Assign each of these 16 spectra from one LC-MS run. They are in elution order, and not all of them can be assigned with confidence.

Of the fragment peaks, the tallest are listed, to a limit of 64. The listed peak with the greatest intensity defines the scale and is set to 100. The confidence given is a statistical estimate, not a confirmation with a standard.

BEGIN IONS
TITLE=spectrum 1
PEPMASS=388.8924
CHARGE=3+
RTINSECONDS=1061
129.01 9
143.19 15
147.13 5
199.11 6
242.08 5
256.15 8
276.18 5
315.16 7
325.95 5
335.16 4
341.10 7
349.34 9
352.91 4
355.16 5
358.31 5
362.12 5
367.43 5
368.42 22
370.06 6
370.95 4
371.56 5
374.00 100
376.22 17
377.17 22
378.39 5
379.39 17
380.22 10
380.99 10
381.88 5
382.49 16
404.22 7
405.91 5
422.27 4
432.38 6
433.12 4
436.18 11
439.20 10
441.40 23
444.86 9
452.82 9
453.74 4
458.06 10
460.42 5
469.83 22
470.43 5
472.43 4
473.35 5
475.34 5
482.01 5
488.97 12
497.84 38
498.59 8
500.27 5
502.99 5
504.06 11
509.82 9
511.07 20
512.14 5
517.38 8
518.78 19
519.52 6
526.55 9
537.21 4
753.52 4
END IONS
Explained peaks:
147.13: y1 +K
276.18: y2 +E
439.20: y3 +Y
753.52: y6 +GEK
377.17: y6 2+
441.40: y7 2+ +K
497.84: y8 2+ +I
509.82: b8 2+
129.01: y1-H2O
368.42: y6-H2O 2+
488.97: y8-H2O 2+
143.19: a1
256.15: a2
Sequences that fit:
1. [+57.0215]-LIKGEKYEK (35%)
2. LIKGEK[+57.0215]YEK (20%)
3. LIK[+57.0215]GEKYEK (10%)
4. LIKGE[+57.0215]KYEK (5%)
5. another sequence or form (30%)
The fragments leave the site open.
Neutral mass: 1163.655 Da

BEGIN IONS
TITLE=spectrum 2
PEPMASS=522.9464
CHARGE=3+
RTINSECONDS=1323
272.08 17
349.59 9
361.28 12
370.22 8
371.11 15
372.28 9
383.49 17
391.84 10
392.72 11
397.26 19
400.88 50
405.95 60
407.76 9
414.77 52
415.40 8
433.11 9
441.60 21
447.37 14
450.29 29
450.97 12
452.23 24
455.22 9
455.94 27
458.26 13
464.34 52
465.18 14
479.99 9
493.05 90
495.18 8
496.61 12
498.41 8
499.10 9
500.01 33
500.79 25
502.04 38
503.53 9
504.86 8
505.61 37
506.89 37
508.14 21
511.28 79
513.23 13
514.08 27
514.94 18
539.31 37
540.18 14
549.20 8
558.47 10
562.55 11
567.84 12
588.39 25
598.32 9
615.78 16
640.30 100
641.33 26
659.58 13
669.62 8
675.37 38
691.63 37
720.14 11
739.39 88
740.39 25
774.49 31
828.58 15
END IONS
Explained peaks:
452.23: y3 +YNR
539.31: y4 +S
640.30: y5 +T
739.39: y6 +V
370.22: y6 2+
598.32: y10 2+
691.63: y12 2+ +GE
414.77: b7 2+
464.34: b8 2+ +V
558.47: b10 2+ +TS
540.18: y4 13C
641.33: y5 13C
740.39: y6 13C
Sequences that fit:
1. K[+57.0215]GEKNTIVTSYNR (45%)
2. [+57.0215]-KGEKNTIVTSYNR (15%)
3. KGE[+57.0215]KNTIVTSYNR (5%)
4. another sequence or form (35%)
The fragments leave the site open.
Neutral mass: 1565.817 Da

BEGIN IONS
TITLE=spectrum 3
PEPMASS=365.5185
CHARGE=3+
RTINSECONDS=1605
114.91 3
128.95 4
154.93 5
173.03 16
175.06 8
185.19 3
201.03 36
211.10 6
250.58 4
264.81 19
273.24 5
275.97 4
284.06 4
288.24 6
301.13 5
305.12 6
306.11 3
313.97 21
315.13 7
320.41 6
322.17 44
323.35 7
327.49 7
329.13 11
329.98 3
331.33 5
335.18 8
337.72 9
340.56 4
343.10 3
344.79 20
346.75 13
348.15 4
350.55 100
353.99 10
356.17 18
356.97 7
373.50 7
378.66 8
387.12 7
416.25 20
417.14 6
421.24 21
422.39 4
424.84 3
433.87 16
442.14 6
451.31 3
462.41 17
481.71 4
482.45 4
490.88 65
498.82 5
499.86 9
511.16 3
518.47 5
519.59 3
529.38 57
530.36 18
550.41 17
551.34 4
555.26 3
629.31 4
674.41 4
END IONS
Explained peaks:
175.06: y1 +R
322.17: y2 +F
421.24: y3 +V
550.41: y4 +E
433.87: y6 2+ +M[+57.0215]K
490.88: y7 2+ +N
346.75: y8 3+ +G
674.41: b6
337.72: b6 2+
201.03: a3
329.13: b6-NH3 2+ or b6-H2O 2+
378.66: b7-NH3 2+ or b7-H2O 2+
422.39: y3 13C
551.34: y4 13C
Sequences that fit:
1. GGNM[+57.0215]KEVFR (40%)
2. GGNMK[+57.0215]EVFR (30%)
3. another sequence or form (30%)
The fragments leave the site open.
Neutral mass: 1093.534 Da

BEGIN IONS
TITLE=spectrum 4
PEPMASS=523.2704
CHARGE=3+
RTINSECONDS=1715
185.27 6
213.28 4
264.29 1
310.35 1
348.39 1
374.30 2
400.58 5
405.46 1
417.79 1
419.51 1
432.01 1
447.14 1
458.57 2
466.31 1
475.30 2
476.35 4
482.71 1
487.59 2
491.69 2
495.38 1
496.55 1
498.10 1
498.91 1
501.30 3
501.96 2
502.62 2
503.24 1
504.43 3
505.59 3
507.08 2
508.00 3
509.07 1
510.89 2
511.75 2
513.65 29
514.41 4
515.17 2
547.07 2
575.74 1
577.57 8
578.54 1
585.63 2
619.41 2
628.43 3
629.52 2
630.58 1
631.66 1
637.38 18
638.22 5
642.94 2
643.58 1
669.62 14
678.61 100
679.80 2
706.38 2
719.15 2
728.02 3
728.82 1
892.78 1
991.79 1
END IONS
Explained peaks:
619.41: y6
642.94: y11 2+
678.61: y12 2+ +A
728.02: y13 2+ +V
213.28: b2 +IV
669.62: y12-H2O 2+
185.27: a2
Sequences that fit:
1. IVADK[+57.0215]DYSVTANSK (40%)
2. IVADKD[+57.0215]YSVTANSK (25%)
3. IVAD[+57.0215]KDYSVTANSK (5%)
4. another sequence or form (30%)
The fragments leave the site open.
Neutral mass: 1566.789 Da

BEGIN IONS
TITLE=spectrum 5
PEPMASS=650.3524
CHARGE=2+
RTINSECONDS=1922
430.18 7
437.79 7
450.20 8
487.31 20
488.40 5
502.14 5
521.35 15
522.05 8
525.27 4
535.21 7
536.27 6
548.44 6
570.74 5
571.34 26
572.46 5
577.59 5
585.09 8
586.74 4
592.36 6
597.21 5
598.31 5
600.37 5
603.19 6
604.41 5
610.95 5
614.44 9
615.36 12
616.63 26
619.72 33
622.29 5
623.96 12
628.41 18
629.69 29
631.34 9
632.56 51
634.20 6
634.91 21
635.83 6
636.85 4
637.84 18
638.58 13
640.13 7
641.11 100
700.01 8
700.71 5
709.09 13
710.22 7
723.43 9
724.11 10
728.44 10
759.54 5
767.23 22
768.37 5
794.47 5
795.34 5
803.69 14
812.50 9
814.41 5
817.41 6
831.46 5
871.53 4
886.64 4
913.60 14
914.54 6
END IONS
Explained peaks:
487.31: y5
615.36: y6 +Q
728.44: y7 +L
913.60: y9 +GQ
521.35: y10 2+ +Q
571.34: b6
812.50: b8 +LQ
598.31: y6-NH3
794.47: b8-H2O
641.11: parent-H2O 2+
488.40: y5 13C
572.46: b6 13C
914.54: y9 13C
Sequences that fit:
1. GTVQGQLQGPVSK selected as M+1 (85%)
2. another sequence or form (15%)
Protein match: Acylphosphatase-1 (Acyp1, P56376)
Position in protein: 46-58
Neutral mass: 1298.690 Da (M+1 peak)

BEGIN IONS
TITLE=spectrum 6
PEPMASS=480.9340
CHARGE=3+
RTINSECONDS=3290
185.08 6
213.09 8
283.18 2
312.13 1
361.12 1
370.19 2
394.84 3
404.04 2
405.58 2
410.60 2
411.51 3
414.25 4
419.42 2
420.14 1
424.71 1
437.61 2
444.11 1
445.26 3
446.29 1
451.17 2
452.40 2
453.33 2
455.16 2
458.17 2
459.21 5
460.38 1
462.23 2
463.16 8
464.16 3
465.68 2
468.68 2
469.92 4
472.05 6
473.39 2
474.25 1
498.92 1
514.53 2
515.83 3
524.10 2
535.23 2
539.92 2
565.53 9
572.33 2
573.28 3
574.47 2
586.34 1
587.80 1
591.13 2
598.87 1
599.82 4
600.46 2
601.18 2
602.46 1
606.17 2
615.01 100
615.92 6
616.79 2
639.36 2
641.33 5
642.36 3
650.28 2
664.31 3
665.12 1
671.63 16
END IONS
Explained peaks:
664.31: y6
515.83: y9 2+ +H[+57.0215]DG
565.53: y10 2+ +V
615.01: y11 2+ +V
671.63: y12 2+ +L
213.09: b2 +VL
463.16: b8 2+
370.19: y4-H2O
185.08: a2
665.12: y6 13C
Sequences that fit:
1. VLVVH[+57.0215]DGFEGLAK (30%)
2. VLVVHDGFEGLAK[+57.0215] (20%)
3. VLVVHD[+57.0215]GFEGLAK (10%)
4. VLVVHDGFE[+57.0215]GLAK (5%)
5. another sequence or form (35%)
The fragments leave the site open.
Neutral mass: 1439.780 Da

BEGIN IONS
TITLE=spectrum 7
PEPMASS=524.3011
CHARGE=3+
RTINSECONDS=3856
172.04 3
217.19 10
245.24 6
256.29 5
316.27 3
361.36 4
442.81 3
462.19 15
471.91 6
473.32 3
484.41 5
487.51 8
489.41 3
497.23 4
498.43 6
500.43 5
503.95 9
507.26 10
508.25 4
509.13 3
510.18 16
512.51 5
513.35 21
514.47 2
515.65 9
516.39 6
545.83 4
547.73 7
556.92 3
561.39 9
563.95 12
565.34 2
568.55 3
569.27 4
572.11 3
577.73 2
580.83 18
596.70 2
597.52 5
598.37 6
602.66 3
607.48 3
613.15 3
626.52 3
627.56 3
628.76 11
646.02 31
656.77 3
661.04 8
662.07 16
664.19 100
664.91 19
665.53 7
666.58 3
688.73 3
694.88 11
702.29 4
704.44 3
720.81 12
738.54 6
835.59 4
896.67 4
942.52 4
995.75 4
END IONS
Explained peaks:
942.52: y8
471.91: y8 2+
563.95: y10 2+ +AI
628.76: y11 2+ +E
664.19: y12 2+ +A
720.81: y13 2+ +I
245.24: b2 +MI
316.27: b3 +A
516.39: b5 +EA
217.19: a2
Sequences that fit:
1. MIAEAIPELK[+57.0215]ASIK (45%)
2. MIAEAIPE[+57.0215]LKASIK (25%)
3. another sequence or form (30%)
The fragments leave the site open.
Neutral mass: 1569.881 Da

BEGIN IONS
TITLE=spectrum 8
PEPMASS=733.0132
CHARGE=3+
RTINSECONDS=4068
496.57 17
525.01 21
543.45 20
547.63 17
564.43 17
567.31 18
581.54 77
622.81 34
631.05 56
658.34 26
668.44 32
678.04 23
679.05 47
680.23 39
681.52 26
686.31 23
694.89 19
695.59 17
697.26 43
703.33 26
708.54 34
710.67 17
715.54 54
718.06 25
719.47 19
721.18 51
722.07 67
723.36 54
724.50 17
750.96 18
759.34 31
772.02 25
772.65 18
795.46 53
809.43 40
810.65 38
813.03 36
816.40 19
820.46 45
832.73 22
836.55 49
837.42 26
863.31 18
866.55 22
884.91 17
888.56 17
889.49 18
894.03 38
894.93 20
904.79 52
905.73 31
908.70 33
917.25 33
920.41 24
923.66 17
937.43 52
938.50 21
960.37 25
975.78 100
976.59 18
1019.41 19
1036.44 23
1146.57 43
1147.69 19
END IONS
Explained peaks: -
Sequences that fit: no peptide assigned
Neutral mass: 2196.018 Da

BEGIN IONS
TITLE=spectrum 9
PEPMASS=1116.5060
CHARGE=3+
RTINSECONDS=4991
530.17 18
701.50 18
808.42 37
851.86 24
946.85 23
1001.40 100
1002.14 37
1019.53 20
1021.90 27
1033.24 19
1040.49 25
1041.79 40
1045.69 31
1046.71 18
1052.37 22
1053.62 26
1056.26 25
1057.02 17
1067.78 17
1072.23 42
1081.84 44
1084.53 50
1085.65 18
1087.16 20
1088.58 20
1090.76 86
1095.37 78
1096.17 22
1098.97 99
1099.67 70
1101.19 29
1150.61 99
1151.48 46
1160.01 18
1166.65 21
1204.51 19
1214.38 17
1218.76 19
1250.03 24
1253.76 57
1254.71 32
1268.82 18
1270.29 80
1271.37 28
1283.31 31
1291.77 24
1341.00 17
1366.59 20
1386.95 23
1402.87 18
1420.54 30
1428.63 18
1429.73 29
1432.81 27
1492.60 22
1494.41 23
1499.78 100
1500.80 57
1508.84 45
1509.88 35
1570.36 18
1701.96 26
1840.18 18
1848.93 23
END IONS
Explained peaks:
1218.76: y13
1402.87: y15 +PS
1499.78: y16 +P
808.42: b8
1019.53: b11 +PGG
1150.61: b12 +M
1508.84: b16
1021.90: b23 2+
1428.63: b33 2+
1056.26: b24-H2O 2+
1084.53: b25-H2O 2+
1151.48: b12 13C
1500.80: y16 13C
1509.88: b16 13C
Sequences that fit:
1. LYQSAGGMPGGMPGGFPGGGAPPSGGASSGPTIEEVD selected as M+1 (90%)
Protein match: Heat shock cognate 71 kDa protein (Hspa8, P63017)
Position in protein: 610-646
Neutral mass: 3346.496 Da (M+1 peak)

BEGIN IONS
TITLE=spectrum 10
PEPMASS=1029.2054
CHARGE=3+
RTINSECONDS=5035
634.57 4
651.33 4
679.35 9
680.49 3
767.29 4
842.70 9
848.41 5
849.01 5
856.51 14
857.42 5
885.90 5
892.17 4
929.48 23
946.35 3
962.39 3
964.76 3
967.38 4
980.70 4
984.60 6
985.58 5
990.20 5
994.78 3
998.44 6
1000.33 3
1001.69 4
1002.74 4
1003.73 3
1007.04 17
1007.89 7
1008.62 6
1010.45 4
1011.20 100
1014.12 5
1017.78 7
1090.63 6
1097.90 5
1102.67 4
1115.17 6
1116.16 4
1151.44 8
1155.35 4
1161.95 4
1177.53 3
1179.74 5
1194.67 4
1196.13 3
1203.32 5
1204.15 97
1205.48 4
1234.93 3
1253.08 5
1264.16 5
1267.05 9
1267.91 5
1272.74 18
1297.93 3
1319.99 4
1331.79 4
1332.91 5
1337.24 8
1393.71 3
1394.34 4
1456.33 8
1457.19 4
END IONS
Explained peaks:
856.51: y7
984.60: y8 +K
1331.79: y11 +PHL
1204.15: y21 2+
1272.74: y22 2+ +H
1337.24: y23 2+ +E
1393.71: y24 2+ +L
929.48: y24 3+
679.35: b5
1456.33: b25 2+
680.49: b5 13C
857.42: y7 13C
Sequences that fit:
1. WILEHPESAYNLVN[+0.9840]SPHLKPAWVLDR (45%)
2. WILEHPESAYN[+0.9840]LVNSPHLKPAWVLDR (35%)
3. another sequence or form (20%)
The fragments leave the site open.
Neutral mass: 3084.594 Da

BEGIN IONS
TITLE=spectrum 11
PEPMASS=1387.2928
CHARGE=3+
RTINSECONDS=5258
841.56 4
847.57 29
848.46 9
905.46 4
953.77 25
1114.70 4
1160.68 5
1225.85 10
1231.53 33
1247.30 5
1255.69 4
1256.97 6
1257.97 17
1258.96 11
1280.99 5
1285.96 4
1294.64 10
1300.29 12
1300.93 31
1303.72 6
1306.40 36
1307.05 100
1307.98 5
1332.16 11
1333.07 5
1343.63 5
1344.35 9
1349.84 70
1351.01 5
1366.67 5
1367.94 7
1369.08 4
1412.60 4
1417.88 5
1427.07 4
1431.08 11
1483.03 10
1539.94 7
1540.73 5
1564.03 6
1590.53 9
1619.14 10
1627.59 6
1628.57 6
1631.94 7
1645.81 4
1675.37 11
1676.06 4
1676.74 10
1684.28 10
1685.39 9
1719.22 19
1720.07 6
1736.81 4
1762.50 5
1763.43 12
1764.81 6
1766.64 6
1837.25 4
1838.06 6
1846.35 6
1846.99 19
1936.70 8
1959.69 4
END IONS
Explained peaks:
905.46: y7
847.57: y14 2+
953.77: y16 2+ +PD
1257.97: y21 2+
1417.88: y24 2+ +TAF
1539.94: y26 2+ +DE
1590.53: y27 2+ +T
1675.37: y29 2+ +GL
1719.22: y30 2+ +S
1762.50: y31 2+ +S
1846.35: y33 2+ +PA
1231.53: y33 3+
1306.40: y35 3+ +PQ
1645.81: b16
1936.70: b35 2+
1619.14: b30-H2O 2+
Sequences that fit:
1. [+43.0058]-AEPQPASSGLTDETAFSC[+57.0215]C[+57.0215]SDPDPSTKDFLLQQTM[+15.9949]LR (25%)
2. another sequence or form (75%)
Neutral mass: 4158.857 Da

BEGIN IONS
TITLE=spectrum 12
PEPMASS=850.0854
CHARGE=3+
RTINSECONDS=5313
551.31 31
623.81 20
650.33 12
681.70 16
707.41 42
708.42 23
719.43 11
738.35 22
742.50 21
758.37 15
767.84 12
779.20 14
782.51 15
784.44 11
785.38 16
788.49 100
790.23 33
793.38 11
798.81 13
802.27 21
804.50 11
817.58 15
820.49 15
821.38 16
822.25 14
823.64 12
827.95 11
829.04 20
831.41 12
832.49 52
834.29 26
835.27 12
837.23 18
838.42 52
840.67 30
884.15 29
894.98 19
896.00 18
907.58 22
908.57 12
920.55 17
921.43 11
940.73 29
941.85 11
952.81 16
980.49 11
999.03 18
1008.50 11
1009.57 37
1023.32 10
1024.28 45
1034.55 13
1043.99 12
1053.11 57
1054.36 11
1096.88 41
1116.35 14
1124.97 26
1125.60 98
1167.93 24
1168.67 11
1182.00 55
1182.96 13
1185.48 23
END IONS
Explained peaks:
623.81: y11 2+
681.70: y12 2+ +D
802.27: y14 2+ +QL
894.98: y15 2+ +W
952.81: y16 2+ +D
1096.88: y19 2+ +SSN[+0.9840]
1125.60: y20 2+ +G
1182.00: y21 2+ +L
907.58: b17 2+
Sequences that fit:
1. GQLGSSN[+0.9840]DWQLDPTELASKFTPR (30%)
2. GQLGSSNDWQLDPTELASKFTPR selected as M+1 (25%)
3. GQLGSSNDWQ[+0.9840]LDPTELASKFTPR (10%)
4. GQ[+0.9840]LGSSNDWQLDPTELASKFTPR (10%)
5. another sequence or form (25%)
Neutral mass: 2547.234 Da

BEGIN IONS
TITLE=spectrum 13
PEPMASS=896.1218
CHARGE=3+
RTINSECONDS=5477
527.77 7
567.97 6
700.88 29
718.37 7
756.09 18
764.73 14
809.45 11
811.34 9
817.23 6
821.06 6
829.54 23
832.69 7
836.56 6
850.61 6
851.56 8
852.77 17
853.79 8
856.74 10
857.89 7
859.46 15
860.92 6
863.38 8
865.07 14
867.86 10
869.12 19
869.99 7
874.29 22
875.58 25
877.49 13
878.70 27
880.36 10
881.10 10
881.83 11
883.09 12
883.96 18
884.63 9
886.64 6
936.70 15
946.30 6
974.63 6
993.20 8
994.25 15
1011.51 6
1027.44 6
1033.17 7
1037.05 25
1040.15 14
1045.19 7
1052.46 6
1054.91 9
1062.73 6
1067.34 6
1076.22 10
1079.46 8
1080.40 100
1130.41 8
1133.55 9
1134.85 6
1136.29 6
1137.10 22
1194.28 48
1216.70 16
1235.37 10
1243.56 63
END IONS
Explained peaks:
1011.51: y9
764.73: y13 2+
1037.05: y18 2+
1080.40: y19 2+ +S
1137.10: y20 2+ +I
1194.28: y21 2+ +N
1243.56: y22 2+ +V
974.63: b9
1045.19: b19 2+
1027.44: b10-H2O
829.54: b15-H2O 2+ or y22 3+
Sequences that fit:
1. TVVNISSLC[+57.0215]ALQ[+0.9840]PYKGWGLYC[+57.0215]AGK (55%)
2. another sequence or form (45%)
Neutral mass: 2685.344 Da

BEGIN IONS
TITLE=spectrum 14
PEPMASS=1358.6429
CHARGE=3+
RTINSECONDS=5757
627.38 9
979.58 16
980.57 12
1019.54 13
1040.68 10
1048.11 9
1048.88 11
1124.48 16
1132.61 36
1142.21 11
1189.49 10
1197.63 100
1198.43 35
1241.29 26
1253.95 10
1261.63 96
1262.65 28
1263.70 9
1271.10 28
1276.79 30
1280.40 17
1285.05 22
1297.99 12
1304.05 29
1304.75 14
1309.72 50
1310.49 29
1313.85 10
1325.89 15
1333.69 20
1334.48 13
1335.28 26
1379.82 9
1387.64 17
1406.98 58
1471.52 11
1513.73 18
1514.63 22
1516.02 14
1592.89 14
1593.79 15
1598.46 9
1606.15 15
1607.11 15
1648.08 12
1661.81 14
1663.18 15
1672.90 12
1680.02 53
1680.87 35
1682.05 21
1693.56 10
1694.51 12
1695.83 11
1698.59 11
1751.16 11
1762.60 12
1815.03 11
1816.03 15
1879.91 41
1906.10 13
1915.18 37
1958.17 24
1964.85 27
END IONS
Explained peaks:
1285.05: y25 2+
1406.98: y27 2+ +PF
1471.52: y28 2+ +E
1663.18: y31 2+ +LRI
1698.59: y32 2+ +A
1019.54: b9
1132.61: b10 +I
1261.63: b11 +E
1592.89: b14 +PFS
1680.02: b15 +S
1513.73: b27 2+
1693.56: b32 2+
1751.16: b33 2+ +N[+0.9840]
1915.18: b36 2+ +EQA
1964.85: b37 2+ +V
1661.81: b15-H2O
1906.10: b36-H2O 2+
1262.65: b11 13C
1593.79: b14 13C
1680.87: b15 13C
Sequences that fit:
1. ADDTFEALRIEPFSSPPELPDVMKPQDSGGSAN[+0.9840]EQAVQ (30%)
2. ADDTFEALRIEPFSSPPELPDVMKPQDSGGSANEQAVQ selected as M+1 (10%)
3. ADDTFEALRIEPFSSPPELPDVMKPQDSGGSANEQ[+0.9840]AVQ (5%)
4. another sequence or form (55%)
Neutral mass: 4072.907 Da

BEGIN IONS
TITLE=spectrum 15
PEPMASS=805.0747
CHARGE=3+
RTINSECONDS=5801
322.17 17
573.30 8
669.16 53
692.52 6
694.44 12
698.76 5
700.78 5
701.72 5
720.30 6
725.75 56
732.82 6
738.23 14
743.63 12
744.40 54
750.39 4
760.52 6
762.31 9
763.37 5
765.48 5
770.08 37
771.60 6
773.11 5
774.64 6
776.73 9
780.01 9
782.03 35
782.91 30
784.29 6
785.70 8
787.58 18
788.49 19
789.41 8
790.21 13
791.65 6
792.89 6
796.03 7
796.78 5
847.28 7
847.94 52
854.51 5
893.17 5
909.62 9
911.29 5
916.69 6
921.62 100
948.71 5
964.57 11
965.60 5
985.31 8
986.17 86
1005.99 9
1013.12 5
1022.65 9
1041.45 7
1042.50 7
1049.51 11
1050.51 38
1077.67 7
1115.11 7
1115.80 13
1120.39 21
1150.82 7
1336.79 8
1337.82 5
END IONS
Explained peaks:
1336.79: y12
669.16: y12 2+
725.75: y13 2+ +L
782.03: y14 2+ +I
985.31: y17 2+ +EFM
1115.11: y19 2+ +MQ
1150.82: y20 2+ +A
573.30: b5
720.30: b6 +F
964.57: b8 +MI
1077.67: b9 +L
788.49: b15 2+
1120.39: b20 2+
1049.51: y18 2+ or a9
965.60: b8 13C
1337.82: y12 13C
Sequences that fit:
1. LAMQEFMILPVGASSFK[+57.0215]EAMR (35%)
2. LAMQEFMILPVGASSFKE[+57.0215]AMR (15%)
3. LAMQEFMILPVGASSFKEAM[+57.0215]R (15%)
4. another sequence or form (35%)
The fragments leave the site open.
Neutral mass: 2412.202 Da

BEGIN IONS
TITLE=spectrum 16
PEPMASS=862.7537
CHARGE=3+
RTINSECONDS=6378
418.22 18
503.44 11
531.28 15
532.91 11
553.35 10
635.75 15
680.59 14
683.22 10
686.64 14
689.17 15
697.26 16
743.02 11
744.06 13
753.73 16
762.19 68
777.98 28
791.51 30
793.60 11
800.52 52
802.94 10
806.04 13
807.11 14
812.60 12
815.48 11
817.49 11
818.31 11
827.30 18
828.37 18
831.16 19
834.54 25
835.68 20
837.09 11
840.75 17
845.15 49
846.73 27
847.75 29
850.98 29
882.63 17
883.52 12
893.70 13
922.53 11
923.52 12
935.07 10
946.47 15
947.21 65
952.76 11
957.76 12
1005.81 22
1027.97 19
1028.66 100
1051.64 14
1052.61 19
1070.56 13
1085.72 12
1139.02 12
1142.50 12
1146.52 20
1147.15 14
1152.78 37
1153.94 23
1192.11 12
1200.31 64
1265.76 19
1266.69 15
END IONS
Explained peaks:
793.60: y6
922.53: y7 +E
1051.64: y8 +E
1152.78: y9 +T
1265.76: y10 +L
697.26: y11 2+ +Q
762.19: y12 2+ +E
882.63: y15 2+ +AAV
946.47: y16 2+ +K
1027.97: y17 2+ +Y
800.52: y20 3+ +DDI
532.91: b9 2+
1147.15: b19 2+
1153.94: y9 13C
1266.69: y10 13C
Sequences that fit:
1. [+57.0215]-MDDIYKAAVEQLTEEQKNEFK (35%)
2. MD[+57.0215]DIYKAAVEQLTEEQKNEFK (15%)
3. M[+57.0215]DDIYKAAVEQLTEEQKNEFK (10%)
4. MDD[+57.0215]IYKAAVEQLTEEQKNEFK (10%)
5. another sequence or form (30%)
The fragments leave the site open.
Neutral mass: 2585.239 Da

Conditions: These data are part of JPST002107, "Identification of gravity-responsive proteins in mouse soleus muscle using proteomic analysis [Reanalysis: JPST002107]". Organism of origin: Mus musculus. Enzyme used for proteolysis: trypsin. The instrument in this experiment was LTQ Orbitrap Elite; ions were fragmented by CID. Fragment tolerance: 0.5 m/z.